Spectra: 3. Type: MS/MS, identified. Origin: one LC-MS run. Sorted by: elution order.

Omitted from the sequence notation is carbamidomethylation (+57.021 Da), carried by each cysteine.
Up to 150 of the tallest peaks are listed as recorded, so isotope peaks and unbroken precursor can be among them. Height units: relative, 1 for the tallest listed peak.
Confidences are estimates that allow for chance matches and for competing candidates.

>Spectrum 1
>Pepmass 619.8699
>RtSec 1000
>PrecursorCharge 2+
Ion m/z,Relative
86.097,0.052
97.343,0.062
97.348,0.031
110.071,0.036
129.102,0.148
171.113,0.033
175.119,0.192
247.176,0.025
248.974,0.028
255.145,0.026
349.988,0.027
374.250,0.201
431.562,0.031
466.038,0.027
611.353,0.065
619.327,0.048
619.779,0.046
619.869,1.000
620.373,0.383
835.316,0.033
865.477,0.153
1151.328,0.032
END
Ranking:
  VAVAGRVPDKAR, strong
Elemental formula: C53H95N19O15
Theoretical neutral mass: 1237.7255 Da
Matched intensity: 76%
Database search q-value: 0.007
Matched peaks: 175.119 y1 +R, 374.250 y3 +KA, 171.113 b2 +VA, 865.477 b9, 611.353 p-NH3++, 619.869 p++, 620.373 p++ isotope

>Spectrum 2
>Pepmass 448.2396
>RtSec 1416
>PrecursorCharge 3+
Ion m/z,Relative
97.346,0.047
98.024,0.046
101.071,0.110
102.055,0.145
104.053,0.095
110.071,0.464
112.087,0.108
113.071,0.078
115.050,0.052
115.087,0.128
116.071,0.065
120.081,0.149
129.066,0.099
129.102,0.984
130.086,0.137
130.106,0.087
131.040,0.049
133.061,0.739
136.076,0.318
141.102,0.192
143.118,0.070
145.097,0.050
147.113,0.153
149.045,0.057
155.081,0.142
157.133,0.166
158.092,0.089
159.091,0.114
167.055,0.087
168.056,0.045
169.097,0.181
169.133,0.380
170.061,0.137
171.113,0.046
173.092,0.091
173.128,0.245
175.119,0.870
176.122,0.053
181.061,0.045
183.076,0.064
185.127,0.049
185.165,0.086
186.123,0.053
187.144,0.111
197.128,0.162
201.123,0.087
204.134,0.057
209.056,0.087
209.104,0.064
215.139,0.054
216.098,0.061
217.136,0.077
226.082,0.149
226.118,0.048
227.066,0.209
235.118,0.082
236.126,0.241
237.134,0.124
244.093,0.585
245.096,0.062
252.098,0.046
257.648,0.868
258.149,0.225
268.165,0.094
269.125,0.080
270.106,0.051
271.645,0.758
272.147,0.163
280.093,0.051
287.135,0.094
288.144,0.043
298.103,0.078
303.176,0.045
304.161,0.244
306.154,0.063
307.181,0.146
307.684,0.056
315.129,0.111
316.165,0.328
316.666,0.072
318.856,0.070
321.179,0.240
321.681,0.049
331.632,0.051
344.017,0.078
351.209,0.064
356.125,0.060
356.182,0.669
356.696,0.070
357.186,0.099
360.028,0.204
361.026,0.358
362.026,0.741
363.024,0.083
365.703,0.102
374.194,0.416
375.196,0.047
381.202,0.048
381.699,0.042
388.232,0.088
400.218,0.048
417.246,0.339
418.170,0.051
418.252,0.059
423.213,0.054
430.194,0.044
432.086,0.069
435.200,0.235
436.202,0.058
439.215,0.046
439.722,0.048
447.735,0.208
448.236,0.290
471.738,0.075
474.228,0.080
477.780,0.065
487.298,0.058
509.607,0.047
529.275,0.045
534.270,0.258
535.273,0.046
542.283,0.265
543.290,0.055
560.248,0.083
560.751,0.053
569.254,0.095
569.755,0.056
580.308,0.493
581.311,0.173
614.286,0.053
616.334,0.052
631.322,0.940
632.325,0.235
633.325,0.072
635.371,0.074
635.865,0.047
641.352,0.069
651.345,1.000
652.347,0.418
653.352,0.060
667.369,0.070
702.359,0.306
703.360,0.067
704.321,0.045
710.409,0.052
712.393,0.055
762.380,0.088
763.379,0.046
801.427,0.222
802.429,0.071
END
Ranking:
  HVHPAVAPVMER, very strong
Elemental formula: C59H95N19O15S
Theoretical neutral mass: 1341.6976 Da
Matched intensity: 36%
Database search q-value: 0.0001
Matched peaks: 175.119 y1 +R, 304.161 y2 +E, 435.200 y3 +M, 534.270 y4 +V, 631.322 y5 +P, 316.165 y5++, 702.359 y6 +A, 801.427 y7 +V, 237.134 b2 +HV, 374.194 b3 +H, 236.126 b4++ +P, 542.283 b5 +A, 271.645 b5++, 641.352 b6 +V, 321.179 b6++, 712.393 b7 +A, 356.696 b7++, 158.092 y1-NH3, 287.135 y2-NH3, 356.182 b3-H2O, 448.236 p+++, 268.165 internal PAV, 306.154 internal HPA, 102.055 imm. E, 104.053 imm. M, 110.071 imm. H, 112.087 imm. R-NH3, 176.122 y1 isotope, 272.147 b5++ isotope, 316.666 y5++ isotope, 321.681 b6++ isotope, 357.186 b3-H2O isotope, 375.196 b3 isotope, 436.202 y3 isotope, 535.273 y4 isotope, 543.290 b5 isotope, 632.325 y5 isotope, 633.325 y5 2nd isotope, 703.360 y6 isotope, 802.429 y7 isotope
Another precursor seems to contribute: DQAYLER (2+, m/z 447.72): 244.093 b2, 315.129 b3, 417.246 y3, 580.308 y4, 651.345 y5

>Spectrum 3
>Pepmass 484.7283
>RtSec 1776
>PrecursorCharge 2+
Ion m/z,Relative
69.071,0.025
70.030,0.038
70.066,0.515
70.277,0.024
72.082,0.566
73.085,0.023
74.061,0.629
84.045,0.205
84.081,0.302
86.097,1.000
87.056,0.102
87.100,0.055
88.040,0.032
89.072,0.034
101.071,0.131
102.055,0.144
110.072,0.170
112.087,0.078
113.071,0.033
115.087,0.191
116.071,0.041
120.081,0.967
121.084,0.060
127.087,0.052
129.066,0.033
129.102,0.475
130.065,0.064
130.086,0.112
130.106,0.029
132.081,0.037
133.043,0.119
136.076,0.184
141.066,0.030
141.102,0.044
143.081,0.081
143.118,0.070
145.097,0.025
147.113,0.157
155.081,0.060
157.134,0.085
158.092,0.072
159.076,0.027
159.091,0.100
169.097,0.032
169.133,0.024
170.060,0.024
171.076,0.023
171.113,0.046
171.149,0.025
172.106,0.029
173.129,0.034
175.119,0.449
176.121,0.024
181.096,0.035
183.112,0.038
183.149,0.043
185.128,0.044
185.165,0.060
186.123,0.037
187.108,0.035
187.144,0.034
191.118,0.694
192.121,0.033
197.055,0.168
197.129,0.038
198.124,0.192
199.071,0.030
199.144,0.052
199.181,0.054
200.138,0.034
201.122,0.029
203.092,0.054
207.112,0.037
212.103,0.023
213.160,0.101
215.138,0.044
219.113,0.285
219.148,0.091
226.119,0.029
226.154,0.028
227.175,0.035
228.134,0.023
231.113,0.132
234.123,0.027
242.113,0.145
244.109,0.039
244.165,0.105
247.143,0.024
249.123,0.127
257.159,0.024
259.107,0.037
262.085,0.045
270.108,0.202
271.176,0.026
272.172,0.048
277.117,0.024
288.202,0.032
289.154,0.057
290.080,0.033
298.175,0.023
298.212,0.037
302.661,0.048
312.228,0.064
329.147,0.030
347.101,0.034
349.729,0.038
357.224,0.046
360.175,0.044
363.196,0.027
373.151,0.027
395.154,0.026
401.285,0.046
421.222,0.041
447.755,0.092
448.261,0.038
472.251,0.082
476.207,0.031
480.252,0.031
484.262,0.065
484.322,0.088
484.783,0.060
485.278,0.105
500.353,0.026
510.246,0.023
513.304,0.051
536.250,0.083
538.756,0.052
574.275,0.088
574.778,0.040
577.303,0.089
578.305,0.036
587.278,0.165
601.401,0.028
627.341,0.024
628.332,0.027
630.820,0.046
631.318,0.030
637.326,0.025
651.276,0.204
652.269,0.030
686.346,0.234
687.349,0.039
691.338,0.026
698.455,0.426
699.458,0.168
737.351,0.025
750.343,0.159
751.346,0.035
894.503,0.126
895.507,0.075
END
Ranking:
  AFVDDM(ox)VR, very strong
Elemental formula: C41H65N11O14S
Theoretical neutral mass: 967.4433 Da
Matched intensity: 29%
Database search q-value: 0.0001
Matched peaks: 175.119 y1 +R, 421.222 y3 +M(ox)V, 536.250 y4 +D, 651.276 y5 +D, 750.343 y6 +V, 219.113 b2 +AF, 158.092 y1-NH3, 257.159 y2-NH3, 357.224 y3-CH4SO, 472.251 y4-CH4SO, 587.278 y5-CH4SO, 686.346 y6-CH4SO, 191.118 a2, 72.082 imm. V, 88.040 imm. D, 112.087 imm. R-NH3, 120.081 imm. F, 73.085 imm. V isotope, 121.084 imm. F isotope, 176.121 y1 isotope, 192.121 a2 isotope, 687.349 y6-CH4SO isotope, 751.346 y6 isotope

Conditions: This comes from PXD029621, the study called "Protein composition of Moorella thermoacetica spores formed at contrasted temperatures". Species: Moorella thermoacetica ATCC 39073. Conditions of this sample: strain: ATCC 39073; material: spores; treatment: sporulation at 55 °C; medium: meat liver agar; extract: total spore protein extract. The digestion used trypsin. Note that the data were acquired on Exactive Plus with HCD fragmentation.